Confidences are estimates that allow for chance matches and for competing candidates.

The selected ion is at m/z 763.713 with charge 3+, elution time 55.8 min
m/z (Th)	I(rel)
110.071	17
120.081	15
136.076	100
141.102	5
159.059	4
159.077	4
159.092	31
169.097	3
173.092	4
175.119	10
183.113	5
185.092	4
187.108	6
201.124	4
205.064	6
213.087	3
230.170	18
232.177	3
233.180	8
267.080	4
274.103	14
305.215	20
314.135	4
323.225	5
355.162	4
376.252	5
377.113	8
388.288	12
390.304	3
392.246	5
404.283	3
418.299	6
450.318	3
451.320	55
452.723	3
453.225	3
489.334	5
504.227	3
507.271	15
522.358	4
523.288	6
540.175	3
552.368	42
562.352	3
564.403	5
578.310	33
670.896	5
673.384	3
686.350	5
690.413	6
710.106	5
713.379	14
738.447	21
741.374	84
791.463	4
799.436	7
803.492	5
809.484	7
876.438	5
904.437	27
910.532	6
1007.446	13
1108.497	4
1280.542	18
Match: [TMTpro]-SDAYYCTGDVTAWTK[TMTpro]
Match probability: 99%
Elemental formula: C90[13C]14H155N19[15N]4O32S | Calculated mass: 2288.1280 Da | Matched intensity: 71% | Organism: Homo sapiens | Measured neutral mass: 2288.117 Da
Fragment matches: immonium Y at 136.076, internal-TG at 159.077, immonium W at 159.092, internal-TA at 173.092, internal-VT-H2O at 183.113, internal-VT at 201.124, internal-CT at 205.064, internal-YC at 267.080, internal-TGD at 274.103, intact tag at 305.215, internal-CTGD at 377.113, b_1+ at 392.246, y_1+ at 451.320, b_2+ at 507.271, y_2+ at 552.368, b_3+ at 578.310, a_4+ at 713.379, y_3+ at 738.447, b_4+ at 741.374, y_4+ at 809.484, a_5+ at 876.438, b_5+ at 904.437, y_5+ at 910.532, b_6+ at 1007.446, b_7+ at 1108.497, b_9+ at 1280.542

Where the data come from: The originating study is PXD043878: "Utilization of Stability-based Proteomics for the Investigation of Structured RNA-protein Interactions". The sample is from Homo sapiens. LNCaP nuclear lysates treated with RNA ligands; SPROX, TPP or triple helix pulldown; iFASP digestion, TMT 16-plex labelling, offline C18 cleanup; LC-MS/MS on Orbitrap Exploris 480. Conditions of this sample: strain: LNCaP; material: nuclear lysate. The peptides result from digestion with trypsin. Fragmentation was carried out by HCD, with Orbitrap Exploris 480 as the instrument.